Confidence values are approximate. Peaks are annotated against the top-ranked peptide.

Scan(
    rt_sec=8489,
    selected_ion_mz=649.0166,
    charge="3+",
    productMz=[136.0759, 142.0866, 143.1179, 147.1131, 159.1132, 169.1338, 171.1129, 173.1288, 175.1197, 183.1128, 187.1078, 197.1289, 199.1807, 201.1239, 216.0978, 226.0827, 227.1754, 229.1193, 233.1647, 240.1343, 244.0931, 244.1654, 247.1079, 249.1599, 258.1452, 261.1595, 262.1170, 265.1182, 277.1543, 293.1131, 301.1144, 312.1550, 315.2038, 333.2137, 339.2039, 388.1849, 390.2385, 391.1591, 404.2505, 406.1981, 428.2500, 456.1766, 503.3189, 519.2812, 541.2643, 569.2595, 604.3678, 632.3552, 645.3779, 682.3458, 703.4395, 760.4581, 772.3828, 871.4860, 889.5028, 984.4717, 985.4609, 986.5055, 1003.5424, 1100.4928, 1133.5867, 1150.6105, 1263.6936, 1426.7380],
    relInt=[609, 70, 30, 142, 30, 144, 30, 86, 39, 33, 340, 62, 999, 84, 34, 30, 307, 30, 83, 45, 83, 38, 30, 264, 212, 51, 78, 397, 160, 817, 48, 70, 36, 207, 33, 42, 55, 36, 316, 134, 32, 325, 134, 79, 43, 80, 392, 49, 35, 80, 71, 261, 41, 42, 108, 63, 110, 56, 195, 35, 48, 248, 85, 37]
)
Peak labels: 199.1807 a2, 293.1131 YE internal, 136.0759 immonium Y, 265.1182 YE-CO internal, 604.3678 y5, 456.1766 YEY internal, 404.2505 y3, 227.1754 b2, 249.1599 IY-CO internal, 760.4581 y7, 1150.6105 y10, 258.1452 AK[Carboxymethyl] internal, 333.2137 y2, 1003.5424 y9, 277.1543 IY internal, 147.1131 y1, 406.1981 IYE internal, 503.3189 y4, 889.5028 y8, 173.1288 VT-CO internal, 1263.6936 y11, 201.1239 VT internal, 244.0931 NE internal, 233.1647 LF-CO internal, 682.3458 b5, 569.2595 IYEY internal, 519.2812 b4, 262.1170 FN internal, 703.4395 y6, 390.2385 b3, 261.1595 LF internal, 632.3552 y11²⁺, 301.1144 NEG internal, 1133.5867 y10-NH3, 388.1849 IYE-H2O internal, 871.4860 y8-H2O, 315.2038 y2-H2O, 391.1591 FNE internal, 216.0978 NE-CO internal, 183.1128 VT-H2O internal, 171.1129 VA internal, 226.0827 NE-H2O internal, 143.1179 VA-CO internal
Leading candidate: LIYEYLFNEGVTVAK[Carboxymethyl]K
Conf.: moderate, 70%
Observed mass: 1944.028 Da

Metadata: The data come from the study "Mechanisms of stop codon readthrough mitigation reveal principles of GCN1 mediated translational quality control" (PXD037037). The study covers Caenorhabditis elegans and Homo sapiens. The proteins had been digested by trypsin. How were the spectra acquired? On Q Exactive HF, using HCD.